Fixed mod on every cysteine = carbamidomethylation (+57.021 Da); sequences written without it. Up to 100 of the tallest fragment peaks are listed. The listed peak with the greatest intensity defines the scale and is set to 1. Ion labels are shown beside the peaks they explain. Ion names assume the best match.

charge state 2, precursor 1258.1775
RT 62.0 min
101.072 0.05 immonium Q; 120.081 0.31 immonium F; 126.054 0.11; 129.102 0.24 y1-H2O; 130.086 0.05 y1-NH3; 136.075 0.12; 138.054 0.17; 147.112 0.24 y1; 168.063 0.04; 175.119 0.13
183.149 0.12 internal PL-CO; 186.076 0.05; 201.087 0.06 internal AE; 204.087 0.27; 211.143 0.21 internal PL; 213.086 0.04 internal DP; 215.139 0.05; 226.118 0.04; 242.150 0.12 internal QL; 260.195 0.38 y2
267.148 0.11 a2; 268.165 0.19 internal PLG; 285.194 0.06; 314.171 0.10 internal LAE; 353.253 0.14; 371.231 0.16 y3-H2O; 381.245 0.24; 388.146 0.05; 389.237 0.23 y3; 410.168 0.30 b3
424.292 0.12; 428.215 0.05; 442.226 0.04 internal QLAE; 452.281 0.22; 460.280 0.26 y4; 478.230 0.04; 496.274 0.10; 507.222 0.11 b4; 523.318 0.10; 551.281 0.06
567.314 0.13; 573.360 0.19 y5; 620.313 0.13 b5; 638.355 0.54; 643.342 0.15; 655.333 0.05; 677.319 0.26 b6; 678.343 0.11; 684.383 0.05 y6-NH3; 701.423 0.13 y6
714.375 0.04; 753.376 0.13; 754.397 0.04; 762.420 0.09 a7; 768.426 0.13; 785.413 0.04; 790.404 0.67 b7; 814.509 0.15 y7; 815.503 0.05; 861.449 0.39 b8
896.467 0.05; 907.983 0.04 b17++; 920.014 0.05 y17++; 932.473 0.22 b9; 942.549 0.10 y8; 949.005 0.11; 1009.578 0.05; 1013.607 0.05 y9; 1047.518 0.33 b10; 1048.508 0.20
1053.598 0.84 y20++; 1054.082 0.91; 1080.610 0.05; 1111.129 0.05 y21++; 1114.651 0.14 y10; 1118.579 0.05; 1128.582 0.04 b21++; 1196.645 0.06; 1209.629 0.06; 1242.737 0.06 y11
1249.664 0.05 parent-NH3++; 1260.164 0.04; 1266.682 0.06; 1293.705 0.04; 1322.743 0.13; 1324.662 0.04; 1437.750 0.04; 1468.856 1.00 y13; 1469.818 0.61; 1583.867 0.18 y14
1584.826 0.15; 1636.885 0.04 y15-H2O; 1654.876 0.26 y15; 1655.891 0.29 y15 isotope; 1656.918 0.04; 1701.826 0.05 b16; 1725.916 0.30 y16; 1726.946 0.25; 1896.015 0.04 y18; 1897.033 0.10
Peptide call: FFDPLGLAADPEKTAQLQLAEIK
Estimated probability: 99%
Mods: none
Elemental formula: C116H183N27O35
Calculated monoisotopic mass: 2514.3370 Da
Error: +1.4 ppm
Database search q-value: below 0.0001
Neutral mass: 2514.340 Da
Residues the ladder does not order: P11-E12

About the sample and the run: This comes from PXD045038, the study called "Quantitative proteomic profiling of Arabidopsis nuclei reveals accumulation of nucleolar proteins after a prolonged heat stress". In terms of species, the sample is from Arabidopsis thaliana. The study asks how heat stress changes the nuclear proteome of Arabidopsis seedlings. Nuclei were isolated from 15-day-old Col-0 seedlings at 22 °C, after 37 °C for 4 h or 24 h, and after 24 h recovery at 22 °C, with three biological replicates each, and analysed by label-free quantification. Recorded for this sample: strain: Col-0; material: seedling nuclei; time: 15-day-old seedlings; medium: MS medium with 1% sucrose; extract: nuclear protein extract. The digestion used trypsin. Acquired on Q Exactive Plus.